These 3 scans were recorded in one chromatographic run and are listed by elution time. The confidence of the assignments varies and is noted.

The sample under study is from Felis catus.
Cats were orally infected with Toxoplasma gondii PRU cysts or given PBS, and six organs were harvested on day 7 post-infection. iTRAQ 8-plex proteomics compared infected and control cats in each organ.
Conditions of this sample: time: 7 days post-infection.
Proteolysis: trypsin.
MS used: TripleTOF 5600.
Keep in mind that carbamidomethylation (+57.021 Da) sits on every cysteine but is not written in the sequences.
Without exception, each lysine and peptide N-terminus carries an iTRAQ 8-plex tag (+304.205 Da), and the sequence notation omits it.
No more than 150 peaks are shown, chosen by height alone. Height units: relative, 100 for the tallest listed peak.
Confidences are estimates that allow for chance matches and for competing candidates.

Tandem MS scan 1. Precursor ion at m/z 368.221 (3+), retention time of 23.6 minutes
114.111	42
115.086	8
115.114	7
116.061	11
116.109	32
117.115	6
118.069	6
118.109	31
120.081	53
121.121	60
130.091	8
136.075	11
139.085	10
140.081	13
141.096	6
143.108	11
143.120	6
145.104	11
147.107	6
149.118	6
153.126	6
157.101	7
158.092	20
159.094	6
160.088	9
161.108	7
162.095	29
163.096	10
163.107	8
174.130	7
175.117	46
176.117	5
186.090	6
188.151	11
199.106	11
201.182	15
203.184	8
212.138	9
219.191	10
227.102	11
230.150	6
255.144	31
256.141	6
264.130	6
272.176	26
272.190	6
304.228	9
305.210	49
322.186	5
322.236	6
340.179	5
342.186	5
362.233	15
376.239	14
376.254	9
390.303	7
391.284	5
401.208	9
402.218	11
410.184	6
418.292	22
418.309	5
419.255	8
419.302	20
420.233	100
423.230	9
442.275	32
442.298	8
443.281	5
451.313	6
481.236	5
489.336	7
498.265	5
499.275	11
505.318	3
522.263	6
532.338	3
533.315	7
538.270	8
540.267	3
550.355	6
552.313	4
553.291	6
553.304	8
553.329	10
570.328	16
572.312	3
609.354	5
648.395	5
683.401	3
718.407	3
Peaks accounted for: 175.117 is y1 +R, 272.176 is y2 +P, 442.275 is y4 +GL, 570.328 is y5 +Q, 683.401 is y6 +I, 420.233 is b1 +D, 533.315 is b2 +I, 718.407 is b4 +QG, 158.092 is y1-NH3, 255.144 is y2-NH3, 553.304 is y5-NH3, 505.318 is a2, 305.210 is cleaved tag, 114.111 is tag reporter, 115.114 is tag reporter, 116.109 is tag reporter, 117.115 is tag reporter, 118.109 is tag reporter, 121.121 is tag reporter, 159.094 is y1-NH3 13C, 443.281 is y4 13C
Best candidate: DIQGLPR (0.98)

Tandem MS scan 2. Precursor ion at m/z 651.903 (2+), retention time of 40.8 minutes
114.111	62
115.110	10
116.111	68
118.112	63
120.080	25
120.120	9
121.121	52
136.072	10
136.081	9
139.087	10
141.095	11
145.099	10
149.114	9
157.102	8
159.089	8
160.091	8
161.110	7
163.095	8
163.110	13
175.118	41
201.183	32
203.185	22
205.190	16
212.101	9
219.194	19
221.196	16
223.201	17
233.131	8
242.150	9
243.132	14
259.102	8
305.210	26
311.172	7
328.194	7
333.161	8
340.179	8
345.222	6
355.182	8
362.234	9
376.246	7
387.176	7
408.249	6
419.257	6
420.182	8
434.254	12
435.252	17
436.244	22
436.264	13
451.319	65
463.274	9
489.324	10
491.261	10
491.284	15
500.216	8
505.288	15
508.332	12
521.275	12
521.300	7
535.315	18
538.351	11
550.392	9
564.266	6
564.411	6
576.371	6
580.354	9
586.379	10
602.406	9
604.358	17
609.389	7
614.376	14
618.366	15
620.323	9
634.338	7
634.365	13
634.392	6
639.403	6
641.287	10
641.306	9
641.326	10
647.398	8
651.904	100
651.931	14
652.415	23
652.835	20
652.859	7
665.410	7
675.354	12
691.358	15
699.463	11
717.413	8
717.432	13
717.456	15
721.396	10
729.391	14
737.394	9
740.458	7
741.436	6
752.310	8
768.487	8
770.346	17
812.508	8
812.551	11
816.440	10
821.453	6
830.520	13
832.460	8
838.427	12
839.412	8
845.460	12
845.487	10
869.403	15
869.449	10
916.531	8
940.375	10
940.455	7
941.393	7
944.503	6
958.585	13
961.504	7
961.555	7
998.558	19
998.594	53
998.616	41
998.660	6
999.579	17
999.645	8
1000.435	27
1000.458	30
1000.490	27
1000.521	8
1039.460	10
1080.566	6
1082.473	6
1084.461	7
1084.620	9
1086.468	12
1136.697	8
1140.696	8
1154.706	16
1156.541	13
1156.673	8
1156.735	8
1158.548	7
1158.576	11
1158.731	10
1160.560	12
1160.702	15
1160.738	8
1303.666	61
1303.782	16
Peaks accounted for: 175.118 is y1 +R, 345.222 is y3 +LG, 699.463 is y6 +LLQ, 812.551 is y7 +L, 362.234 is b1 +G, 491.284 is b2 +E, 604.358 is b3 +L, 717.456 is b4 +L, 830.520 is b5 +L, 958.585 is b6 +Q, 328.194 is y3-NH3, 812.508 is b5-H2O, 463.274 is a2, 576.371 is a3, 651.904 is p++, 305.210 is cleaved tag, 114.111 is tag reporter, 115.110 is tag reporter, 116.111 is tag reporter, 118.112 is tag reporter, 120.120 is tag reporter, 121.121 is tag reporter
Best candidate: GELLLQLGR (0.90)

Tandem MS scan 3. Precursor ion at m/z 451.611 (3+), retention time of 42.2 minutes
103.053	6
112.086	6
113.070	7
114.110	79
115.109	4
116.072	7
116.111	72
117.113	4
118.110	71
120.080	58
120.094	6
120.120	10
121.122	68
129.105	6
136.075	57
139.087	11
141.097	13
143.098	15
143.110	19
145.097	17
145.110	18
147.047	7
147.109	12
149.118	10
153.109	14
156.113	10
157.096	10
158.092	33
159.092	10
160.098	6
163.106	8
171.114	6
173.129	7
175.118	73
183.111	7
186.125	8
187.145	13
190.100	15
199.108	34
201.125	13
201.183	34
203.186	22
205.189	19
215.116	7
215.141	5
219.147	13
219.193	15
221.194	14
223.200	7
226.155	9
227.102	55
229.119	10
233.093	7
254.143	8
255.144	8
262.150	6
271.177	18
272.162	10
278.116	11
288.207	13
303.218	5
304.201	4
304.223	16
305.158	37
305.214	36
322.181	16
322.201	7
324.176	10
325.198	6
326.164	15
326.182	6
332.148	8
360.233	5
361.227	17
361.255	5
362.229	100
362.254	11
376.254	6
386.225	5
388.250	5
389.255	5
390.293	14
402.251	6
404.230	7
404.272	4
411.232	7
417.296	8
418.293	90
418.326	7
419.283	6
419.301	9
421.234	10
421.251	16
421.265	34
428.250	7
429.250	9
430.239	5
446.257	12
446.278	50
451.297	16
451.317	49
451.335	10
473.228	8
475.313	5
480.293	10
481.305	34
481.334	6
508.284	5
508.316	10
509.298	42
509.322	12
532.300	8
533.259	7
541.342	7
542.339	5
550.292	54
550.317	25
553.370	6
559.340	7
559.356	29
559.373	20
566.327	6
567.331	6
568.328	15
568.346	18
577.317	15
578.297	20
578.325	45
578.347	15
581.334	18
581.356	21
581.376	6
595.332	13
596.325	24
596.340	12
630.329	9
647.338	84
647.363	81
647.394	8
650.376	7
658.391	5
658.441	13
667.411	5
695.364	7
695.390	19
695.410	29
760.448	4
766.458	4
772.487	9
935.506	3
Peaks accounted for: 175.118 is y1 +R, 288.207 is y2 +I, 389.255 is y3 +T, 446.278 is y4 +G, 559.356 is y5 +I, 418.293 is b1 +I, 581.356 is b2 +Y, 695.410 is b3 +N, 158.092 is y1-NH3, 271.177 is y2-NH3, 186.125 is y3-H2O++, 429.250 is y4-NH3, 541.342 is y5-H2O, 553.370 is a2, 667.411 is a3, 272.162 is internal IGT, 112.086 is immonium R-NH3, 136.075 is immonium Y, 305.214 is cleaved tag, 114.110 is tag reporter, 115.109 is tag reporter, 116.111 is tag reporter, 117.113 is tag reporter, 118.110 is tag reporter, 120.120 is tag reporter, 121.122 is tag reporter, 419.301 is b1 13C
Best candidate: IYNVIGTIR (0.50); or IYNVIGTLR (0.50)